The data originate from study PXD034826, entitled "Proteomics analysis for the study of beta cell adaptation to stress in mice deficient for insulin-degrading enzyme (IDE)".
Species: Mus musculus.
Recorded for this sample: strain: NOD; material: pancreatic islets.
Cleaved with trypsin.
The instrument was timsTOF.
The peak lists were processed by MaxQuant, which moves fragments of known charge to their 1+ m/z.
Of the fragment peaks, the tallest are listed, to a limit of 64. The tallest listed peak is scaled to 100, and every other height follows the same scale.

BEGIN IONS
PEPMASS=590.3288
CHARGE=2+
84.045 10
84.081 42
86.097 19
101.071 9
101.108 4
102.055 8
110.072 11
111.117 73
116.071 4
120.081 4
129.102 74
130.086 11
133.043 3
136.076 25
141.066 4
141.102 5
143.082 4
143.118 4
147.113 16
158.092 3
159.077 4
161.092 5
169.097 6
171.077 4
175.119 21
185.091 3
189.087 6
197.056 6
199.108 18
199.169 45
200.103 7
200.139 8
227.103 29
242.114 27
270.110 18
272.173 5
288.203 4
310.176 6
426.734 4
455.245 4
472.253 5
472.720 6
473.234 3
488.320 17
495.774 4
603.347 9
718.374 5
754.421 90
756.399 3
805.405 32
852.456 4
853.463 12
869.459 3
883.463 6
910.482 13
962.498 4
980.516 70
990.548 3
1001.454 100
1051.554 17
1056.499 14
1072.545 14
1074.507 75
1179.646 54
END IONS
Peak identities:
ion	m/z
y1 +R	175.119
y2 +P	272.173
y7	754.421
y8 +E	883.463
y9 +P	980.516
y10 +A	1051.554
b2 +KA	200.139
y1-NH3	158.092
y9-H2O	962.498
a1	101.108
p	1179.646
imm. E-H2O	84.045
imm. K-NH3	84.081
imm. L/I	86.097
imm. Q	101.071
imm. E	102.055
Matches:
1. KAPEPSQGLPR | near certain
Modified residues: none
Calculated mass: 1178.6408 Da
Precursor mass error: +1.9 ppm
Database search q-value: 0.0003
Neutral mass: 1178.643 Da